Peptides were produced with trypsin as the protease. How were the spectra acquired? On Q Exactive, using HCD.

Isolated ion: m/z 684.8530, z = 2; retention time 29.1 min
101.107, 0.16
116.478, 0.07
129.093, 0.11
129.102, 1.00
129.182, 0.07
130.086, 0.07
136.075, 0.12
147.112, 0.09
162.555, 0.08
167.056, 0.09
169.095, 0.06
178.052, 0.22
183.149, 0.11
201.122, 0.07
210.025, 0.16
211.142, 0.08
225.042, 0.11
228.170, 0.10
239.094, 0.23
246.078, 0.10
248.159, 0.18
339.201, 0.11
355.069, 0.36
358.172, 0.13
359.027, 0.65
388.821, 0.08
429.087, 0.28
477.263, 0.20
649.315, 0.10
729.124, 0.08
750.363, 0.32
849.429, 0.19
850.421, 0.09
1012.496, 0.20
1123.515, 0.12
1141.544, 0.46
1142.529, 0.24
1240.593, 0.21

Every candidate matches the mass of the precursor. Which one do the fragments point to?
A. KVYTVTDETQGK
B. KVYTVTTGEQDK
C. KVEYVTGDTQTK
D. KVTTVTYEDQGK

Choice C (KVEYVTGDTQTK).

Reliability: very strong, 99%
Fragment annotation: 129.102 = y1-18, 1141.544 = y10, 750.363 = y7, 1240.593 = y11, 1012.496 = y9, 477.263 = y4, 849.429 = y8, 248.159 = y2, 101.107 = a1, 136.075 = imm. Y, 1123.515 = y10-18, 339.201 = b3-18, 649.315 = y6, 228.170 = b2, 147.112 = y1, 211.142 = b2-17, 130.086 = y1-17